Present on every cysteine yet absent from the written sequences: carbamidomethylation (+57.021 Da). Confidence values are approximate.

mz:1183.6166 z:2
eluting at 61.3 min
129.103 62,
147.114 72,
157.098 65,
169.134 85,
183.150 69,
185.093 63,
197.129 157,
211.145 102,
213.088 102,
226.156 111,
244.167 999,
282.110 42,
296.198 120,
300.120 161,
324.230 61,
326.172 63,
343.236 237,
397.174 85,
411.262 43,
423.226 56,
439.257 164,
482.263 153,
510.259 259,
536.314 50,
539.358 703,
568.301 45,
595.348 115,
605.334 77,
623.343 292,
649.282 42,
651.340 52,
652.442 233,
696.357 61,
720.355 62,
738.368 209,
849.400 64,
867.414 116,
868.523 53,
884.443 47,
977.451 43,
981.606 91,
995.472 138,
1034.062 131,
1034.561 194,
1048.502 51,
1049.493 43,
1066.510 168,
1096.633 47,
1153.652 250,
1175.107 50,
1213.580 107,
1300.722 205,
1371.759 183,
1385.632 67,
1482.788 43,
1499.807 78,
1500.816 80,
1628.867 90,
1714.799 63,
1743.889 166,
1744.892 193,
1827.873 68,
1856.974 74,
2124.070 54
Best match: SPDPLLDEQAFGDLTDLPVVPK, probability 95%
Molecular formula: C107H168N24O36
Calculated monoisotopic mass: 2365.2053 Da
Share of listed intensity explained: 97%
Bond coverage: 18 of 21
Protein match: Cdc42 effector protein 4 (CDC42EP4, Q9H3Q1)
Protein positions: 174-195
Residues whose order the peaks leave open: S1-P2, T15-D16, P18-V19
Labelled peaks:
129.103 62 [y1-H2O],
147.114 72 [y1],
157.098 65 [a2],
169.134 85 [internal-PV-CO],
183.150 69 [internal-PL-CO],
185.093 63 [b2],
197.129 157 [internal-PV],
211.145 102 [internal-PL],
213.088 102 [internal-PD],
226.156 111 [y2-H2O],
244.167 999 [y2],
282.110 42 [b3-H2O],
296.198 120 [internal-PVV],
300.120 161 [b3],
324.230 61 [internal-PLL],
326.172 63 [internal-DPL],
343.236 237 [y3],
397.174 85 [b4],
411.262 43 [none],
423.226 56 [internal-PDPL],
439.257 164 [internal-DPLL],
482.263 153 [a5],
510.259 259 [b5],
536.314 50 [internal-PDPLL],
539.358 703 [y5],
568.301 45 [internal-PLLDE],
595.348 115 [a6],
605.334 77 [b6-H2O],
623.343 292 [b6],
649.282 42 [none],
651.340 52 [internal-PDPLLD],
652.442 233 [y6],
696.357 61 [internal-PLLDEQ],
720.355 62 [b7-H2O],
738.368 209 [b7],
849.400 64 [b8-H2O],
867.414 116 [b8],
868.523 53 [y8],
884.443 47 [none],
977.451 43 [none],
981.606 91 [y9],
995.472 138 [b9],
1034.062 131 [y19²⁺],
1034.561 194 [y19²⁺+i],
1048.502 51 [b10-H2O],
1049.493 43 [b10-NH3],
1066.510 168 [b10],
1096.633 47 [y10],
1153.652 250 [y11],
1175.107 50 [p-NH3²⁺],
1213.580 107 [b11],
1300.722 205 [y12],
1371.759 183 [y13],
1385.632 67 [b13],
1482.788 43 [y14-NH3],
1499.807 78 [y14],
1500.816 80 [y14+i],
1628.867 90 [y15],
1714.799 63 [b16],
1743.889 166 [y16],
1744.892 193 [y16+i],
1827.873 68 [b17],
1856.974 74 [y17],
2124.070 54 [none]

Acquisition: The sample originates from Homo sapiens. Precursors were fragmented using HCD.